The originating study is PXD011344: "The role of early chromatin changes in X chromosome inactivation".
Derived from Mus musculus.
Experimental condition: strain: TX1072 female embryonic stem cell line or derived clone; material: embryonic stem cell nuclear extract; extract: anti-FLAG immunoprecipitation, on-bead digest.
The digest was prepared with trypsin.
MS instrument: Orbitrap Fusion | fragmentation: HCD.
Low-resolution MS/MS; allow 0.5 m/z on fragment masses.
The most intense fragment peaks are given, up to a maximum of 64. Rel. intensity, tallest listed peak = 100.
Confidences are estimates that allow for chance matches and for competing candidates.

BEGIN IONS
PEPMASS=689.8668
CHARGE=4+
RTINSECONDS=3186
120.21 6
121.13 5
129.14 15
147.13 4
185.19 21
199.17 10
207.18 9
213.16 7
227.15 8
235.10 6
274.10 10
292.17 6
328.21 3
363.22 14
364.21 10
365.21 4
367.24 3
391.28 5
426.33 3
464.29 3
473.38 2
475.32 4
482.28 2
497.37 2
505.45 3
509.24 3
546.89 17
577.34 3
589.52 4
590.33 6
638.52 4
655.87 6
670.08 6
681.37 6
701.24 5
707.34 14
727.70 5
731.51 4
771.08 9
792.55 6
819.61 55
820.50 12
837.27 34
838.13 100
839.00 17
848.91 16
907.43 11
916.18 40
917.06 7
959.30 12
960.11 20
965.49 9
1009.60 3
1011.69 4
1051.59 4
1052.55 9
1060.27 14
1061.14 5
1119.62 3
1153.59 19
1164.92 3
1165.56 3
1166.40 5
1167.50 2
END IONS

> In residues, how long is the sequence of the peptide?
It has 26 residues.

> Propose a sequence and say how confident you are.
VISKPLPGPTEPSDTLDSIRGFSNTK
Match confidence: 0.99

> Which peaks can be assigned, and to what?
120.21 imm F | 129.14 y1-H2O | 147.13 y1 | 185.19 a2 | 213.16 b2 | 505.45 y9^2+ | 546.89 y15^3+ | 638.52 b6 | 670.08 y12^2+ | 707.34 y20^3+ or a7 | 771.08 y14^2+ | 792.55 b8 | 819.61 y15^2+ | 837.27 b24^3+ | 848.91 y24^3+ | 965.49 b19-H2O^2+ | 1009.60 y9 | 1011.69 y19^2+ | 1052.55 b20^2+ | 1060.27 y20^2+ | 1119.62 b11

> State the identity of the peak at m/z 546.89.
That peak, m/z 546.89, is y15^3+: the last 15 residues (PSDTLDSIRGFSNTK), charge 3+.

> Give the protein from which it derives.
Smoothelin (Smtn, Q921U8), residues 261 to 286.